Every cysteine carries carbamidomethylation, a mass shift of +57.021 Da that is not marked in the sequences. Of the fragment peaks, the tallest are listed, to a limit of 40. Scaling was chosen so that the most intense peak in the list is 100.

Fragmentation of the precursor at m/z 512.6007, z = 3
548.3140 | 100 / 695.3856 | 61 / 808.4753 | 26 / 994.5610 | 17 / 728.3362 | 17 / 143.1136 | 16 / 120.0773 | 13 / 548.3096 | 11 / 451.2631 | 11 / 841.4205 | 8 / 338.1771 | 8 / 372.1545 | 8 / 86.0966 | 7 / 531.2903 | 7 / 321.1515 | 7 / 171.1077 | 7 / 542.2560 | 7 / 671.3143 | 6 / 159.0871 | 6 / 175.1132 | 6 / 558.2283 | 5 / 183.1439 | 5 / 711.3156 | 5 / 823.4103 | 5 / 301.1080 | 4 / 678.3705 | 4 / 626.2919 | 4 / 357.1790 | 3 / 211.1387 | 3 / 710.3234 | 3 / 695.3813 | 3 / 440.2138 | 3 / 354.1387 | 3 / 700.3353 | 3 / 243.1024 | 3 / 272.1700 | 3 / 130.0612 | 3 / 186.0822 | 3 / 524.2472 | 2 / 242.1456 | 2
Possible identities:
- GIADGQWLFPIYR - very strong
Elemental formula: C74H106N18O18; Monoisotopic mass: 1534.7932 Da; Backbone bonds with an ion: 10 of 12
Peak labels: y1 (175.1132) | y2 (338.1771) | y3 (451.2631) | y4 (548.3140) | y5 (695.3856) | y6 (808.4753) | y7 (994.5610) | b2 (171.1077) | b3 (242.1456) | b4 (357.1790) | b6 (542.2560) | b7 (728.3362) | b8 (841.4205) | y2-17 (321.1515) | y4-17 (531.2903) | y5-17 (678.3705) | b6-18 (524.2472) | b7-18 (710.3234) | b7-17 (711.3156) | b8-18 (823.4103) | a2 (143.1136) | a7 (700.3353) | DGQ internal (301.1080) | ADGQ internal (372.1545) | L/I immonium (86.0966)

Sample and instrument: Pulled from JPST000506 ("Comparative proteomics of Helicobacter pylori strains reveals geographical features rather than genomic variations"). Sample conditions: organism: Helicobacter pylori. Proteins were subjected to digestion with trypsin.